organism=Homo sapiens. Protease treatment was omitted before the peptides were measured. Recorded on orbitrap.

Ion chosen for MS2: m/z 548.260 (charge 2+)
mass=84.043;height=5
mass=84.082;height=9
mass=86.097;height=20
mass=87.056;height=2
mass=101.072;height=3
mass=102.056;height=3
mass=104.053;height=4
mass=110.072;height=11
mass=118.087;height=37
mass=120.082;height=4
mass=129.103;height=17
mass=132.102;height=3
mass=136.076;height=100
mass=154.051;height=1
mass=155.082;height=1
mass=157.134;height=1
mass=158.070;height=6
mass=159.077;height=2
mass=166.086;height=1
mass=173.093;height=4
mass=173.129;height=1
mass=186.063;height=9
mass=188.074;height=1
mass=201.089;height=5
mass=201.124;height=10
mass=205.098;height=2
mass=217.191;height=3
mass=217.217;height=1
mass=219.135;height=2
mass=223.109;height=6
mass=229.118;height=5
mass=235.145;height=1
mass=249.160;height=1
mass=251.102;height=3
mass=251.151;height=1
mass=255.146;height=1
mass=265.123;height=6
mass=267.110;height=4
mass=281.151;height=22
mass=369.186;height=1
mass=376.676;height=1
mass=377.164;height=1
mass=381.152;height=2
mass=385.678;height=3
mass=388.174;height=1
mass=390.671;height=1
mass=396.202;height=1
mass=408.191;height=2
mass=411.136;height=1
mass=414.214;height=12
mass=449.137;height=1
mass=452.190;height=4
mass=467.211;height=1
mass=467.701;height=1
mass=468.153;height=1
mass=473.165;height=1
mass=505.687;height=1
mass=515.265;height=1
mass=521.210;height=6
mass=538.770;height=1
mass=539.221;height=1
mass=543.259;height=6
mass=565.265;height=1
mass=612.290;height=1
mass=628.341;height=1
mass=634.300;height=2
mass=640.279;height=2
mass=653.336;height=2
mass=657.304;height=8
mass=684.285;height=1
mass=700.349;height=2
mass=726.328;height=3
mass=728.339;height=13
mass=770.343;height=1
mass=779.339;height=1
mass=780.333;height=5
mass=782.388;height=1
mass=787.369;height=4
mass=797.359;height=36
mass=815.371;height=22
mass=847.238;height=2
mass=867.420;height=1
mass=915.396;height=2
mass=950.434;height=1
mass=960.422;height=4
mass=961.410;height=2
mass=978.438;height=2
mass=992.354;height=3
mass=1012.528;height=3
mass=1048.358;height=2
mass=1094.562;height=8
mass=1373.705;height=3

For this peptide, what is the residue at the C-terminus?
Residue: valine (V).

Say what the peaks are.
118.087 → y1 +V
281.151 → y2 +Y
414.214 → b3 +YLH
543.259 → b4 +E
657.304 → b5 +N
728.339 → b6 +A
815.371 → b7 +S
408.191 → b7^2
978.438 → b8 +Y
396.202 → b3-H2O
640.279 → b5-NH3
797.359 → b7-H2O
960.422 → b8-H2O
961.410 → b8-NH3
249.160 → a2
515.265 → a4
700.349 → a6
950.434 → a8
159.077 → int(AS)
223.109 → int(SY-CO)
251.102 → int(SY)
251.151 → int(LH)
267.110 → int(HE)
381.152 → int(HEN)
452.190 → int(HENA)
84.043 → imm(E-H2O)
86.097 → imm(L/I)
87.056 → imm(N)
102.056 → imm(E)
110.072 → imm(H)
136.076 → imm(Y)

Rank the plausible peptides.
YLHENASYV
Match confidence: 0.99